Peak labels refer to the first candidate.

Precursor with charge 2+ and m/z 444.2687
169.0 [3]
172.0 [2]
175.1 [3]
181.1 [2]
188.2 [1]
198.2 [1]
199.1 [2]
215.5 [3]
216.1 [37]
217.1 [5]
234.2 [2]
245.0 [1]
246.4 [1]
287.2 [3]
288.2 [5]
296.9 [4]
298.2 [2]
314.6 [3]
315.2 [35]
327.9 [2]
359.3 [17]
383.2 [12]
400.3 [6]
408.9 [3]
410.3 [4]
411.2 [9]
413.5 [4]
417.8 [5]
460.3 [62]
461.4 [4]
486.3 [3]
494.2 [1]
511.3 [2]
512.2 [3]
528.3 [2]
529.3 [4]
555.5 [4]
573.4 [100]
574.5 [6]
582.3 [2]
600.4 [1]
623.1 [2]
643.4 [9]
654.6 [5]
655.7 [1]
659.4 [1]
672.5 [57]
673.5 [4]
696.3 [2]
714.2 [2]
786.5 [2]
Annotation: 175.1: y1 +R, 288.2: y2 +L, 359.3: y3 +A, 460.3: y4 +T, 573.4: y5 +L, 672.5: y6 +V, 216.1: b2 +TN, 315.2: b3 +V, 529.3: b5 +LT, 600.4: b6 +A, 555.5: y5-H2O, 199.1: b2-NH3, 410.3: b4-H2O, 411.2: b4-NH3, 512.2: b5-NH3, 400.3: a4, 461.4: y4 iso1, 574.5: y5 iso1, 673.5: y6 iso1
Plausible peptides:
#1 TNVLTALR	0.99
Molecular formula: C38H70N12O12
Matched intensity: 80%
Cleavages seen: 6 of 7
Organism: Bacillus subtilis
Observed mass: 886.523 Da

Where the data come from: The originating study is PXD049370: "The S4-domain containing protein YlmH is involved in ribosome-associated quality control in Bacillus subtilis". This sample is of Bacillus subtilis subsp. subtilis str. 168 origin. Proteins were subjected to digestion with trypsin. Acquisition instrument: Q Exactive Plus. MS2 resolution: low (0.5 m/z tolerance).